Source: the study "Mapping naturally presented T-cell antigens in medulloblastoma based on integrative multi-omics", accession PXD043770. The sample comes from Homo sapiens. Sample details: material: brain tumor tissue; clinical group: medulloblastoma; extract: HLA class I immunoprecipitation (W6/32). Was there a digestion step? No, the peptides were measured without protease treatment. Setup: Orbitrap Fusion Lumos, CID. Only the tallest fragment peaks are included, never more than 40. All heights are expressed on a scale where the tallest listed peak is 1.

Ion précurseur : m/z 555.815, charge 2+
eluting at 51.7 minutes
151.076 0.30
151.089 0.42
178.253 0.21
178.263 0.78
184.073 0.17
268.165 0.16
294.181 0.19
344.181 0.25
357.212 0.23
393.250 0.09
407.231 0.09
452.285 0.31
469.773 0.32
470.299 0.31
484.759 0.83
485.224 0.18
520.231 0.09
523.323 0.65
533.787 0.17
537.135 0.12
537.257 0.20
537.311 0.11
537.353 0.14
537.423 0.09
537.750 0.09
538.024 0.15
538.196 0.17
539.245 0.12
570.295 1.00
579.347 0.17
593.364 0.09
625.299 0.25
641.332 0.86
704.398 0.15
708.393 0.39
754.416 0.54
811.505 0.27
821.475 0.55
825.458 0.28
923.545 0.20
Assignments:
| m/z | ion |
|---|---|
| 268.165 | b3-H2O |
| 357.212 | b4 |
| 407.231 | y3 |
| 452.285 | b5-H2O |
| 469.773 | y8++ |
| 470.299 | b5 |
| 523.323 | b6-H2O |
| 570.295 | y4 |
| 641.332 | y5 |
| 704.398 | b7 |
| 754.416 | y6 |
| 825.458 | y7 |
Proposed peptides:
1. ATIAIAYIM[Oxidation]K (0.99)
Monoisotopic mass: 1109.6155 Da | Share of listed intensity explained: 42% | Cleavages seen: 6 of 9 | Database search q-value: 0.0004 | Precursor neutral mass: 1109.615 Da | Stretches of unproven order: A1-T2, I8-K10
Probably mixed in: AAM[Oxidation]LDTVVFK (2+), giving y2 294.181, y3 393.250, y5 593.364, y6 708.393, y7 821.475